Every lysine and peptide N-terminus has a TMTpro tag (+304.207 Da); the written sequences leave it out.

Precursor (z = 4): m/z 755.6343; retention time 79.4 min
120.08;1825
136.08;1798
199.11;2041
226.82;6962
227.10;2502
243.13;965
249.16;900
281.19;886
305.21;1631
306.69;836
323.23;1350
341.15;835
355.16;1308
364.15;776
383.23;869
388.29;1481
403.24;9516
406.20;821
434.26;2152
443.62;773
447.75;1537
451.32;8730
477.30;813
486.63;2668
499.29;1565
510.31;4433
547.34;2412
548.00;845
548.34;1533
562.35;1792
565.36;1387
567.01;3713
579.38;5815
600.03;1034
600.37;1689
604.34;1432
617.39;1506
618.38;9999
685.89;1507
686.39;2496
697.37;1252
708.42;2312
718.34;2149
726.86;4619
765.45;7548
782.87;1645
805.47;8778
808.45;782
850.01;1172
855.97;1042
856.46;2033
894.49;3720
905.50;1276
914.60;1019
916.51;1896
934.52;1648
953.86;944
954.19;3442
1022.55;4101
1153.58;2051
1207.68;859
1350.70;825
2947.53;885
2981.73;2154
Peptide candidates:
  ELAFEQMNNAEYIEVEPEQK (99%)
Modifications: only the fixed ones
Error: -2.0 ppm
Intensity explained: 55%
Measured neutral mass: 3018.508 Da
Residues the ladder does not order: N8-V15
Labelled peaks:
120.08: imm. F
136.08: imm. Y
199.11: internal EP-CO
227.10: internal EP
243.13: internal IE
305.21: whole tag
355.16: internal PEQ
364.15: internal AEY
403.24: y4 2+
406.20: internal EYI
434.26: b1
451.32: y1
547.34: b2
562.35: y2-NH3
579.38: y2
600.37: b3-H2O
618.38: b3
708.42: y3
765.45: b4
805.47: y4
894.49: b5
934.52: y5
1022.55: b6
1153.58: b7

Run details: Peptides were produced with trypsin as the protease. Analysis was carried out on Orbitrap Fusion Lumos.